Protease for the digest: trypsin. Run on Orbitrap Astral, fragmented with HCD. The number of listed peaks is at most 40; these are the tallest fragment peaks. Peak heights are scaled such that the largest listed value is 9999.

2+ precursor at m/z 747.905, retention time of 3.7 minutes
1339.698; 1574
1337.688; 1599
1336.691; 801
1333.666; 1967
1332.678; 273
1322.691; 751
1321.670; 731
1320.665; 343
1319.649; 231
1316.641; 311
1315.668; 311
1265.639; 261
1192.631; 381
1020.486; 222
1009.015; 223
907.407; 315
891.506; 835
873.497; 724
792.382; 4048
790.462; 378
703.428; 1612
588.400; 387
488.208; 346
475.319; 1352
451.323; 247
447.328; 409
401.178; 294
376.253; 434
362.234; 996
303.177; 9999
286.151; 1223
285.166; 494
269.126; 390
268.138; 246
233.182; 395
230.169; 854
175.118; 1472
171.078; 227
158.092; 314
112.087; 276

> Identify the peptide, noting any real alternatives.
  (tmtpro)-GIIDSTVSDQR (confidence 99%)

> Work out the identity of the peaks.
175.118 -> y1; 303.177 -> y2; 792.382 -> y7; 907.407 -> y8; 1020.486 -> y9; 362.234 -> b1; 475.319 -> b2; 588.400 -> b3; 703.428 -> b4; 790.462 -> b5; 891.506 -> b6; 1192.631 -> b9; 158.092 -> y1-NH3; 285.166 -> y2-H2O; 286.151 -> y2-NH3; 401.178 -> y3-NH3; 488.208 -> y4-NH3; 873.497 -> b6-H2O; 447.328 -> a2; 112.087 -> imm. R-NH3

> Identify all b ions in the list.
b1, b2, b3, b4, b5, b6 and b9.